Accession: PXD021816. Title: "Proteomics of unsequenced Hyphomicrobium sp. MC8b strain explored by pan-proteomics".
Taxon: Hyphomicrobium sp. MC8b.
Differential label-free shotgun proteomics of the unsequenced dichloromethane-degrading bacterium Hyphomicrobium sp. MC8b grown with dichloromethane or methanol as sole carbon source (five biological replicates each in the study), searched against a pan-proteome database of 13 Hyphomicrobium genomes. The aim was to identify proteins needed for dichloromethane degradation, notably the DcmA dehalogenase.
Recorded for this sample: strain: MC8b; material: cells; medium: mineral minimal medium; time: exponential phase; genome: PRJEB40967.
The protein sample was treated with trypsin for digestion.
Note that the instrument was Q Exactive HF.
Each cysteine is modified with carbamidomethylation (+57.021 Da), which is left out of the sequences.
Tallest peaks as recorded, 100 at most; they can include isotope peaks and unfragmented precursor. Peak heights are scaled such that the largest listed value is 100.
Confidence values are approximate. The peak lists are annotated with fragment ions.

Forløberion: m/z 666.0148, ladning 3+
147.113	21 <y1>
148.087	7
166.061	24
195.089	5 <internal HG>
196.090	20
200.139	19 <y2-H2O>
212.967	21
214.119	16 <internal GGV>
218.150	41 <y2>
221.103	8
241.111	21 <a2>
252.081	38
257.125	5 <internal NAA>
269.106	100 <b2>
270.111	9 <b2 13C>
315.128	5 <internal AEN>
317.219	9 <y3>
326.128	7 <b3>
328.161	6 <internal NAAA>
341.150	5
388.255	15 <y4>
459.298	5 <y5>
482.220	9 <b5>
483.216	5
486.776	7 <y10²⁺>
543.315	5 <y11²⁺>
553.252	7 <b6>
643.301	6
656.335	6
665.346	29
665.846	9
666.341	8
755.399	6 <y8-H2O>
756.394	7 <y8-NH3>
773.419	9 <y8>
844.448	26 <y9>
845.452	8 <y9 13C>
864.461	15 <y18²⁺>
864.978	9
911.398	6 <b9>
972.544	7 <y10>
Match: MHGGVAKDDLKAENAAAVAK
Confidence: 99%
Molecular formula: C84H142N26O28S
Precursor mass error: +0.9 ppm
Matched intensity: 67%
Cleavages seen: 13 of 19
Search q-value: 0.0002
Order not fixed by the main ion series: M1-H2, G4-V5, K7-D9, E13-A15